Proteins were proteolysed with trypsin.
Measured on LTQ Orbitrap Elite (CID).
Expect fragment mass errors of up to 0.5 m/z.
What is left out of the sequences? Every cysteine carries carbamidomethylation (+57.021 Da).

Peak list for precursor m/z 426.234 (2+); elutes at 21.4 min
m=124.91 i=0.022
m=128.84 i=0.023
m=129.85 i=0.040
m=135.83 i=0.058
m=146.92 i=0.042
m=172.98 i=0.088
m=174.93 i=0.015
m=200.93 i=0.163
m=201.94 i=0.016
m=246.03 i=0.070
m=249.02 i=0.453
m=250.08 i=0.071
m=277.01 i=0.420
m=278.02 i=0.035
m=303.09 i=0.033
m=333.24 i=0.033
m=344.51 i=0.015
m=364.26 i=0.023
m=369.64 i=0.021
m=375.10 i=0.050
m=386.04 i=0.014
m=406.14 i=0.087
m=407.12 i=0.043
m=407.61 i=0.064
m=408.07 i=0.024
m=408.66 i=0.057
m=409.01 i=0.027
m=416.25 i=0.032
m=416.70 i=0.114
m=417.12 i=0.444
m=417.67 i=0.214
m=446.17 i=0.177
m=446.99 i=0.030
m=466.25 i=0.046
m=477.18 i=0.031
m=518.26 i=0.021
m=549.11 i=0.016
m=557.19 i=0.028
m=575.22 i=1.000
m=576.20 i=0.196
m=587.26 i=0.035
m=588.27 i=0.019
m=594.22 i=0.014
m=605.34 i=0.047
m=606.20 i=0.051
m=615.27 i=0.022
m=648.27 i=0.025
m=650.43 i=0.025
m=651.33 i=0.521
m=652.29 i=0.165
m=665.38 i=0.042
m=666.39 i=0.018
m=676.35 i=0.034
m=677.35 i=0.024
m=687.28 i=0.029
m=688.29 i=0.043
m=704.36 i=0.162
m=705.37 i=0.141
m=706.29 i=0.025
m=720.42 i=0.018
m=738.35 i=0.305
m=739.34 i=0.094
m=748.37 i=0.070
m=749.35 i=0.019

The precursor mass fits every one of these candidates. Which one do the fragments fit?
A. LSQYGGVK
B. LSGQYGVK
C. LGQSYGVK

Answer: B
Matched b and y ion counts: 10 for A, 13 for B and 11 for C.

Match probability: 0.99
Interpreted peaks: 146.92 y1, 246.03 y2, 303.09 y3, 466.25 y4, 651.33 y6, 738.35 y7, 200.93 b2, 606.20 b6, 687.28 b7-H2O, 688.29 b7-NH3, 172.98 a2, 417.12 p-H2O 2+, 652.29 y6 M+1, 739.34 y7 M+1